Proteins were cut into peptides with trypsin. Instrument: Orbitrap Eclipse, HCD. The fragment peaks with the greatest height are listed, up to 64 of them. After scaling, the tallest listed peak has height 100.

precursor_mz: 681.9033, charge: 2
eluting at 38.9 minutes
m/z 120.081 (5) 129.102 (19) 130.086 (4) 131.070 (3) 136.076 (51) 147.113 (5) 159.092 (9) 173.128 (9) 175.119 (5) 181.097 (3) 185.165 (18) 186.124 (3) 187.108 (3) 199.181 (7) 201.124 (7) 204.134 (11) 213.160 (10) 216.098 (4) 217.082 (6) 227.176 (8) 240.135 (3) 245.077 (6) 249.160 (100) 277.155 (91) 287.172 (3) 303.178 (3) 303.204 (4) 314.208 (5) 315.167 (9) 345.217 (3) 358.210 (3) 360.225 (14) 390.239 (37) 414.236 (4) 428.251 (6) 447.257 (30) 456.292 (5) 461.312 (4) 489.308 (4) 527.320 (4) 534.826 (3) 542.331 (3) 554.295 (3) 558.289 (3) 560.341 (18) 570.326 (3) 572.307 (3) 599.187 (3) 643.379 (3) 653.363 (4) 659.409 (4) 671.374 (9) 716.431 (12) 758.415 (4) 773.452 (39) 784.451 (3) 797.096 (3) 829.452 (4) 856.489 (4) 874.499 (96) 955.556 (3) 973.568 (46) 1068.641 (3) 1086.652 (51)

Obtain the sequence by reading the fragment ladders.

Since the precursor at m/z 681.9033 has charge 2+, its neutral mass is 1361.792 Da.

y series, read from the C-terminus, starting from water plus a proton (19.018):
y1 147.113: +128.095 = K
y2 204.134: +57.021 = G
y3 303.204: +99.070 = V
y4 360.225: +57.021 = G
y5 447.257: +87.032 = S
y6 560.341: +113.084 = L/I
y7 659.409: +99.068 = V
y8 716.431: +57.022 = G
y9 773.452: +57.021 = G
y10 874.499: +101.047 = T
y11 973.568: +99.069 = V
y12 1086.652: +113.084 = L/I
Difference between MH+ and the last y ion: 276.15 = a gap that fits L/I + Y (order open)

b-ion ladder, read starting at the N-terminus, from a single proton (1.007):
b2 277.155: +276.148 = a gap that fits L/I + Y (order open)
b3 390.239: +113.084 = L/I
b4 489.308: +99.069 = V

From these steps alone: <276.148>LVTGGVLSGVGK. Leu and Ile weigh the same, so both are written L.

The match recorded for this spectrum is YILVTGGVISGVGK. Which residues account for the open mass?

The gap of 276.148 is YI, calculated 276.147.
Whole peptide: calculated 1361.792 Da, measured 1361.792.

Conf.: confident, 99%
Peak identities: 129.102 y1-H2O, 130.086 y1-NH3, 136.076 imm Y, 147.113 y1, 173.128 int. VT-CO, 185.165 int. LV-CO, 186.124 y2-H2O, 187.108 y2-NH3, 199.181 int. IL-CO, 201.124 int. VT, 204.134 y2, 213.160 int. LV, 216.098 int. TGG, 227.176 int. IL, 249.160 a2, 277.155 b2, 303.204 y3, 314.208 int. LVT, 315.167 int. VTGG, 360.225 y4, 390.239 b3, 447.257 y5, 461.312 a4, 489.308 b4, 534.826 y12-H2O++, 542.331 y6-H2O, 560.341 y6, 659.409 y7, 716.431 y8, 773.452 y9, 856.489 y10-H2O, 874.499 y10, 955.556 y11-H2O, 973.568 y11, 1068.641 y12-H2O, 1086.652 y12